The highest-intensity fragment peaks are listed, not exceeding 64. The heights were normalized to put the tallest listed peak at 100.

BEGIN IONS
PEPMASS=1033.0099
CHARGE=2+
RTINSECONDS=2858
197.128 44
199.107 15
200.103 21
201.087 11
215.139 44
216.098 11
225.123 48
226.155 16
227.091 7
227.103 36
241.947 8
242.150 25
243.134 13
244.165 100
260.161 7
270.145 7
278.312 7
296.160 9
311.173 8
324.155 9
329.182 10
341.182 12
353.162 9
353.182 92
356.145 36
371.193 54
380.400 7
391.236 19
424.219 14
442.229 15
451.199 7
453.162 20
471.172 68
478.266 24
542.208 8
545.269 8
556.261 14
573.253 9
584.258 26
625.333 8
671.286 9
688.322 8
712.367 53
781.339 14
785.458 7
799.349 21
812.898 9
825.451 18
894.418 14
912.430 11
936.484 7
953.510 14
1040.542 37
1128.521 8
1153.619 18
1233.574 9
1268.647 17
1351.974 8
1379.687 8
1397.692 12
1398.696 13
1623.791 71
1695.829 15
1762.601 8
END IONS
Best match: ELQAPEEDLSQISFSFPK 99%
Calculated mass: 2064.0052 Da
Matched intensity: 74%
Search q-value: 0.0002
Source protein: ABC transporter, ATP-binding protein (CT0375, Q8KFF2)
Taxon: Chlorobaculum tepidum
Assigned peaks:
244.165 y2
353.182 b3-18
1623.791 y14
471.172 int(PEED)
371.193 b3
712.367 y6
225.123 b2-18
215.139 a2
1040.542 y9
356.145 int(PEE)
227.103 int(PE)
584.258 int(PEEDL)
242.150 int(LQ)
478.266 y4
200.103 int(QA)
391.236 y3
1153.619 y10
825.451 y7
1268.647 y11
226.155 y2-18
199.107 int(PE-28)
442.229 b4
953.510 y8
424.219 b4-18
1398.696 y12 iso1
243.134 b2
1397.692 y12
216.098 int(SQ)
329.182 int(LSQ)
671.286 int(PEEDLS)
311.173 int(LSQ-18)
625.333 y5
1379.687 y12-18
936.484 y8-17

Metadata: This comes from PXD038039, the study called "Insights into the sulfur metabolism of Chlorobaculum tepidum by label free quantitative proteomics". The sample analysed here came from Chlorobaculum tepidum TLS. Sample conditions: material: extracellular sulfur globules; time: 40 hours post incubation. The peptides result from digestion with trypsin. Fragmentation was done with HCD.